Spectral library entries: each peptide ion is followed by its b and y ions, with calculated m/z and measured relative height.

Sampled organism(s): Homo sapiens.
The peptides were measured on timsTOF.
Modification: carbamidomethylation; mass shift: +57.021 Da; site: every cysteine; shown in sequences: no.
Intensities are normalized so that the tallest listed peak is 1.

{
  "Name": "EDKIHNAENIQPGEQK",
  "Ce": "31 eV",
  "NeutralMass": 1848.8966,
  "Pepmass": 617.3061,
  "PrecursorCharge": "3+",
  "ms2": [[369.182, 0.615, "b6^2"], [404.701, 0.651, "b7^2"], [461.235, 0.457, "y4"], [526.244, 0.389, "b9^2"], [558.288, 1.000, "y5"], [623.315, 0.235, "b5"], [646.815, 0.353, "b11^2"], [686.347, 0.443, "y6"], [695.341, 0.294, "b12^2"], [739.373, 0.656, "y13^2"], [799.431, 0.244, "y7"], [803.421, 0.213, "y14^2"], [808.395, 0.276, "b7"], [913.474, 0.145, "y8"], [1042.516, 0.190, "y9"], [1051.480, 0.195, "b9"], [1164.564, 0.095, "b10"], [1292.623, 0.167, "b11"]]
}

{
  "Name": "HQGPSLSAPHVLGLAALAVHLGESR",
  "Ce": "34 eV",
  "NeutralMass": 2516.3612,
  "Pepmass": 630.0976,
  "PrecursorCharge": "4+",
  "ms2": [[349.683, 0.647, "y6^2"], [556.286, 1.000, "b11^2"], [561.299, 0.588, "y5"], [641.339, 0.833, "b13^2"], [647.367, 0.765, "y13^2"], [697.881, 0.088, "b14^2"], [698.358, 0.206, "y6"], [707.347, 0.500, "b7"], [753.444, 0.784, "y15^2"], [768.918, 0.824, "b16^2"], [778.384, 0.471, "b8"], [797.426, 0.647, "y7"], [825.460, 0.833, "b17^2"], [868.464, 0.579, "y8"], [1052.585, 0.579, "y10"]]
}

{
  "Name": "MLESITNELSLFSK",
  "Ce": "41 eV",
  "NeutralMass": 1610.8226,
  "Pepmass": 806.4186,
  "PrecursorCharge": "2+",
  "ms2": [[245.132, 0.896, "b2"], [374.174, 0.552, "b3"], [381.213, 0.299, "y3"], [461.206, 0.480, "b4"], [494.297, 1.000, "y4"], [574.291, 0.493, "b5"], [581.329, 0.461, "y5"], [694.413, 0.630, "y6"], [789.381, 0.532, "b7"], [823.456, 0.721, "y7"], [918.424, 0.299, "b8"], [937.499, 0.409, "y8"], [1038.547, 0.169, "y9"], [1151.631, 0.273, "y10"], [1238.663, 0.058, "y11"], [1367.705, 0.390, "y12"]]
}

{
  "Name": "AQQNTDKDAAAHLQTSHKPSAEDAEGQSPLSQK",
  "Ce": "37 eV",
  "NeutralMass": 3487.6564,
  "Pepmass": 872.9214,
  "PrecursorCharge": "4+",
  "ms2": [[362.203, 0.469, "y3"], [572.340, 1.000, "y5"], [626.289, 0.308, "b12^2"], [658.279, 0.364, "b6"], [659.372, 0.322, "y6"], [682.831, 0.818, "b13^2"], [772.365, 0.469, "y15^2"], [787.431, 0.678, "y7"], [844.452, 0.252, "y8"], [901.401, 0.692, "b8"], [1159.559, 0.203, "y11"]]
}

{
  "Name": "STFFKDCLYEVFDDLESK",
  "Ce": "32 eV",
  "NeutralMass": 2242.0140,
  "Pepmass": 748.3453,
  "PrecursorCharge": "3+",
  "ms2": [[234.145, 0.686, "y2"], [427.201, 0.909, "y7^2"], [500.234, 0.983, "b8^2"], [581.766, 1.000, "b9^2"], [591.298, 0.231, "y5"], [646.287, 0.611, "b10^2"], [706.325, 0.595, "y6"], [726.346, 0.215, "b6"], [853.394, 0.711, "y7"], [886.376, 0.545, "b7"], [952.462, 0.727, "y8"], [999.460, 0.455, "b8"], [1081.505, 0.380, "y9"], [1162.524, 0.074, "b9"]]
}

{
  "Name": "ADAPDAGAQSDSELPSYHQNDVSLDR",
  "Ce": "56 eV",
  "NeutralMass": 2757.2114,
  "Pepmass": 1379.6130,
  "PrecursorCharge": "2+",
  "ms2": [[541.225, 0.970, "b6"], [589.330, 0.318, "y5"], [669.284, 0.303, "b8"], [704.357, 0.909, "y6"], [946.459, 0.151, "y8"], [999.401, 0.439, "b11"], [1328.560, 1.000, "b14"], [1333.613, 0.667, "y11"]]
}